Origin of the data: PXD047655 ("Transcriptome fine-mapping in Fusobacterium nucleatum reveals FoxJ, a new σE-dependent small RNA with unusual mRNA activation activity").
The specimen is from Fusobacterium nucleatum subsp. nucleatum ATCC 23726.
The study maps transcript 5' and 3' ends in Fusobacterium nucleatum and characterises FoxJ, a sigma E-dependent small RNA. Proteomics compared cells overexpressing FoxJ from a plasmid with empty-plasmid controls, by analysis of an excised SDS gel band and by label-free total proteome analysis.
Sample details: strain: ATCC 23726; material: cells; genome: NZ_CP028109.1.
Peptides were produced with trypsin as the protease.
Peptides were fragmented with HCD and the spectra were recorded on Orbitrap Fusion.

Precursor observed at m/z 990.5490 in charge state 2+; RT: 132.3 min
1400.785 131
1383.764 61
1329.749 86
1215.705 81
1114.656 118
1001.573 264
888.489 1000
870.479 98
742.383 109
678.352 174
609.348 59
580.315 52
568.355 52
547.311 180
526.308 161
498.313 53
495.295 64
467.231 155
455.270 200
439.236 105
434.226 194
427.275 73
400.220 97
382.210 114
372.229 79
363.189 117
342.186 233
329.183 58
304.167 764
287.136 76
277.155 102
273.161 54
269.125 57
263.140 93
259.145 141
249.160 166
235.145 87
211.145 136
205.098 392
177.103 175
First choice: GFVYIANTIIPLMLATDK, confident
Molecular formula: C93H150N20O25S
Species: Fusobacterium nucleatum
Residues whose order the peaks leave open: G1-F2, P11-L12, T16-K18
Fragment assignments: 177.10 (a(2)); 205.10 (b(2)); 211.15 (int(IP)); 235.15 (int(VY-CO)); 249.16 (int(YI-CO)); 263.14 (int(VY)); 269.13 (int(ANT-H2O)); 277.16 (int(YI)); 287.14 (int(ANT)); 304.17 (b(3)); 329.18 (int(NTI)); 342.19 (int(PLM)); 363.19 (y(3)); 400.22 (int(IANT)); 434.23 (y(4)); 439.24 (a(4)); 455.27 (int(IPLM)); 467.23 (b(4)); 526.31 (int(PLMLA)); 547.31 (y(5)); 580.32 (b(5)); 678.35 (y(6)); 870.48 (y(8)-H2O); 888.49 (y(8)); 1001.57 (y(9)); 1114.66 (y(10)); 1215.71 (y(11)); 1329.75 (y(12)); 1383.76 (y(13)-NH3); 1400.79 (y(13))